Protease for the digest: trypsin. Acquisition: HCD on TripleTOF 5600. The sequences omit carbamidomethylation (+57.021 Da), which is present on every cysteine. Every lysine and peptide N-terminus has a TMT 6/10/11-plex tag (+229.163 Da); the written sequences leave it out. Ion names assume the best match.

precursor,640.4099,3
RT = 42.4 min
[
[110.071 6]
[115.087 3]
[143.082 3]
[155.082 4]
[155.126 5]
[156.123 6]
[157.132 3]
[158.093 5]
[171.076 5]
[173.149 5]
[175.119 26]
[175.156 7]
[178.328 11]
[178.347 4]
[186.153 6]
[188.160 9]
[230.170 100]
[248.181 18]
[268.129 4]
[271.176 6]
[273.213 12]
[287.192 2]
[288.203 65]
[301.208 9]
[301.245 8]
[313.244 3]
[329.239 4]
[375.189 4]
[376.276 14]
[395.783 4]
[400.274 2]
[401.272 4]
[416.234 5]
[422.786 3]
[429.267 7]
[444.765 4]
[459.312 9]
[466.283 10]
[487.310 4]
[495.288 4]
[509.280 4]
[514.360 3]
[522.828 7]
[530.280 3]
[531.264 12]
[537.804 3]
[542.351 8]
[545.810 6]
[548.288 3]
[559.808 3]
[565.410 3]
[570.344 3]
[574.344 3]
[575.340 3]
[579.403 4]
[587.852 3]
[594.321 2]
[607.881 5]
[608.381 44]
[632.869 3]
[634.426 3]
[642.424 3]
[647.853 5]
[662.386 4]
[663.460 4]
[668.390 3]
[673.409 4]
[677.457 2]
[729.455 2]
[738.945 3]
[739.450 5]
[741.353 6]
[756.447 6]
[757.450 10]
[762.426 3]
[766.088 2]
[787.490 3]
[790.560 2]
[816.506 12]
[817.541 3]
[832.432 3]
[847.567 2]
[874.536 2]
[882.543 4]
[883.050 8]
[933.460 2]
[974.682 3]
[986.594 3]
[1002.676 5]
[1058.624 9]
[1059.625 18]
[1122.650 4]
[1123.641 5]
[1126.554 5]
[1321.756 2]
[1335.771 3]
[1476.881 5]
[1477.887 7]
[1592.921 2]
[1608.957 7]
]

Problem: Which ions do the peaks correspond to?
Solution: 175.119 -> y1 | 288.203 -> y2 | 329.239 -> b1 | 579.403 -> b4^2+ | 677.457 -> b6^2+ | 816.506 -> b8^2+ | 158.093 -> y1-17 | 271.176 -> y2-17 | 548.288 -> y4-18 | 301.245 -> a1 | 230.170 -> whole tag

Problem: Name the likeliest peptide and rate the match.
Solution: VNKKPVYDLR
Estimated confidence: 98%

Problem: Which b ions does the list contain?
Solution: b1, b4, b6 and b8.

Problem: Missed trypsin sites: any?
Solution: It contains 1, located after K3.

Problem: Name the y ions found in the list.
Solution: y1 and y2.